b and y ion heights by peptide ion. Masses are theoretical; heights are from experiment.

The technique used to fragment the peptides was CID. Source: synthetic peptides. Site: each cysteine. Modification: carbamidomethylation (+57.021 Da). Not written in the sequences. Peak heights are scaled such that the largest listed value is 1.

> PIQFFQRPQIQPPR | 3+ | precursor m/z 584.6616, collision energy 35
x=175.119 y=0.003 y1
x=185.116 y=0.004 y3++
x=211.144 y=0.040 b2
x=249.145 y=0.003 y4++
x=272.172 y=0.004 y2
x=339.203 y=0.072 b3
x=369.224 y=0.013 y3
x=418.243 y=0.010 y7++
x=459.253 y=0.027 b7++
x=486.271 y=0.034 b4
x=496.293 y=0.079 y8++
x=497.283 y=0.021 y4
x=507.780 y=0.005 b8++
x=560.323 y=0.111 y9++
x=610.367 y=0.005 y5
x=628.351 y=0.011 b10++
x=633.857 y=0.173 y10++
x=692.380 y=0.004 b11++
x=707.391 y=0.464 y11++
x=738.426 y=0.006 y6
x=740.907 y=0.003 b12++
x=761.398 y=0.013 b6
x=771.420 y=1.000 y12++
x=789.433 y=0.004 b13++
x=827.962 y=0.120 y13++
x=835.478 y=0.021 y7
x=917.499 y=0.003 b7
x=1014.552 y=0.002 b8
x=1119.638 y=0.001 y9
x=1383.753 y=0.001 b11

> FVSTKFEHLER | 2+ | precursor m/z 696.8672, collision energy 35
x=247.144 y=0.084 b2
x=282.163 y=0.008 b5++
x=304.162 y=0.052 y2
x=334.176 y=0.026 b3
x=342.177 y=0.008 y5++
x=415.711 y=0.006 y6++
x=417.246 y=0.156 y3
x=420.219 y=0.006 b7++
x=435.224 y=0.025 b4
x=479.759 y=0.115 y7++
x=530.283 y=0.144 y8++
x=545.290 y=0.019 b9++
x=554.305 y=0.315 y4
x=563.319 y=0.055 b5
x=573.799 y=0.634 y9++
x=609.811 y=0.018 b10++
x=623.333 y=0.146 y10++
x=683.347 y=0.265 y5
x=710.387 y=0.054 b6
x=830.416 y=1.000 y6
x=839.430 y=0.122 b7
x=958.510 y=0.235 y7
x=976.489 y=0.059 b8
x=1059.558 y=0.092 y8
x=1089.573 y=0.069 b9
x=1146.590 y=0.315 y9
x=1218.615 y=0.128 b10
x=1245.659 y=0.003 y10

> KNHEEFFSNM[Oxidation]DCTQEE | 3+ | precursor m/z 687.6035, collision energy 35
x=243.145 y=0.005 b2
x=255.127 y=0.002 b4++
x=277.103 y=0.050 y2
x=319.648 y=0.014 b5++
x=380.204 y=0.005 b3
x=393.182 y=0.052 b6++
x=405.162 y=0.017 y3
x=466.717 y=0.117 b7++
x=506.209 y=0.022 y4
x=509.247 y=0.010 b4
x=510.233 y=0.074 b8++
x=567.254 y=0.047 b9++
x=638.289 y=0.199 b5
x=640.772 y=0.061 b10++
x=666.240 y=0.079 y5
x=698.285 y=0.063 b11++
x=778.301 y=0.130 b12++
x=781.267 y=0.028 y6
x=785.358 y=0.017 b6
x=828.825 y=0.209 b13++
x=892.854 y=1.000 b14++
x=909.833 y=0.019 y14++
x=928.302 y=0.024 y7
x=932.426 y=0.014 b7
x=957.375 y=0.880 b15++
x=966.854 y=0.045 y15++
x=1019.458 y=0.004 b8
x=1042.345 y=0.025 y8
x=1129.377 y=0.048 y9
x=1133.501 y=0.009 b9
x=1276.446 y=0.014 y10
x=1280.536 y=0.001 b10
x=1395.563 y=0.001 b11
x=1423.514 y=0.002 y11
x=1552.557 y=0.001 y12
x=1555.594 y=0.001 b12

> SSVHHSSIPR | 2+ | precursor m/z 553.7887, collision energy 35
x=175.071 y=0.045 b2
x=175.119 y=0.045 y1
x=272.172 y=0.211 y2
x=274.140 y=0.005 b3
x=274.632 y=0.005 b5++
x=348.693 y=0.138 y6++
x=385.256 y=0.039 y3
x=411.199 y=0.359 b4
x=417.222 y=0.766 y7++
x=418.206 y=0.031 b8++
x=466.733 y=0.151 b9++
x=466.757 y=0.151 y8++
x=472.288 y=0.166 y4
x=548.258 y=0.143 b5
x=559.320 y=0.384 y5
x=635.290 y=0.081 b6
x=696.379 y=1.000 y6
x=722.322 y=0.035 b7
x=833.438 y=0.227 y7
x=835.406 y=0.187 b8
x=932.458 y=0.028 b9
x=932.506 y=0.028 y8

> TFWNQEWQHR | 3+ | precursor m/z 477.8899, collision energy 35
x=175.119 y=0.013 y1
x=249.123 y=0.124 b2
x=312.178 y=0.007 y2
x=313.662 y=0.010 y4++
x=378.183 y=0.005 y5++
x=435.203 y=0.017 b3
x=440.236 y=0.011 y3
x=442.212 y=0.012 y6++
x=499.234 y=0.070 y7++
x=549.246 y=0.003 b4
x=592.273 y=1.000 y8++
x=626.316 y=0.009 y4
x=629.275 y=0.004 b9++
x=665.807 y=0.064 y9++
x=677.304 y=0.013 b5
x=755.358 y=0.002 y5
x=806.347 y=0.003 b6
x=883.417 y=0.001 y6

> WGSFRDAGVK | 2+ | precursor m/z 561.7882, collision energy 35
x=244.108 y=0.019 b2
x=245.137 y=0.005 y5++
x=246.181 y=0.032 y2
x=303.203 y=0.038 y3
x=317.658 y=0.003 b5++
x=323.188 y=0.001 y6++
x=331.140 y=0.017 b3
x=374.240 y=0.785 y4
x=375.172 y=0.112 b6++
x=396.722 y=0.012 y7++
x=439.201 y=0.013 b8++
x=440.238 y=0.078 y8++
x=468.749 y=0.115 y9++
x=478.208 y=0.007 b4
x=488.735 y=0.025 b9++
x=489.267 y=0.042 y5
x=634.310 y=0.033 b5
x=645.368 y=0.017 y6
x=749.337 y=1.000 b6
x=792.436 y=0.039 y7
x=820.374 y=0.047 b7
x=877.395 y=0.084 b8
x=879.468 y=0.057 y8
x=936.490 y=0.060 y9
x=976.464 y=0.428 b9

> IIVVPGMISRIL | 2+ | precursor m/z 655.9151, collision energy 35
x=227.175 y=0.147 b2
x=245.186 y=0.054 y2
x=326.244 y=0.348 b3
x=395.236 y=0.019 y7++
x=401.287 y=0.043 y3
x=425.312 y=0.333 b4
x=443.763 y=0.089 y8++
x=488.319 y=0.073 y4
x=493.297 y=0.085 y9++
x=522.365 y=0.031 b5
x=533.826 y=0.549 b10++
x=579.386 y=0.018 b6
x=590.368 y=0.900 b11++
x=599.373 y=0.199 y11++
x=601.403 y=0.065 y5
x=710.427 y=0.052 b7
x=732.444 y=0.015 y6
x=789.465 y=0.046 y7
x=823.511 y=0.061 b8
x=886.518 y=1.000 y8
x=910.543 y=0.040 b9
x=985.586 y=0.091 y9
x=1066.644 y=0.204 b10
x=1084.655 y=0.252 y10
x=1179.728 y=0.013 b11
x=1197.739 y=0.007 y11

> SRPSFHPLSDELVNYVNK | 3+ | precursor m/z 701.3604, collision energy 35
x=244.140 y=0.053 b2
x=261.156 y=0.081 y2
x=262.147 y=0.012 y4++
x=319.169 y=0.013 y5++
x=341.193 y=0.005 b3
x=356.680 y=0.125 b6++
x=360.224 y=0.039 y3
x=405.206 y=0.081 b7++
x=425.245 y=0.006 y7++
x=428.225 y=0.007 b4
x=461.748 y=0.277 b8++
x=489.766 y=0.016 y8++
x=505.264 y=0.091 b9++
x=523.287 y=0.090 y4
x=547.280 y=0.054 y9++
x=562.778 y=0.417 b10++
x=575.294 y=0.115 b5
x=627.299 y=0.471 b11++
x=637.330 y=0.264 y5
x=647.338 y=0.016 y11++
x=683.841 y=0.616 b12++
x=695.864 y=0.027 y12++
x=712.353 y=1.000 b6
x=733.375 y=0.304 b13++
x=736.399 y=0.296 y6
x=764.394 y=0.028 y13++
x=790.397 y=0.403 b14++
x=809.405 y=0.009 b7
x=837.928 y=0.017 y14++
x=849.483 y=0.218 y7
x=871.928 y=0.262 b15++
x=881.444 y=0.011 y15++
x=921.463 y=0.349 b16++
x=922.489 y=0.047 b8
x=978.484 y=0.396 b17++
x=978.525 y=0.396 y8
x=1009.521 y=0.008 b9
x=1093.552 y=0.144 y9
x=1124.548 y=0.025 b10
x=1180.584 y=0.520 y10
x=1253.591 y=0.016 b11
x=1293.668 y=0.061 y11
x=1390.721 y=0.096 y12
x=1465.743 y=0.006 b13
x=1579.786 y=0.001 b14
x=1742.850 y=0.001 b15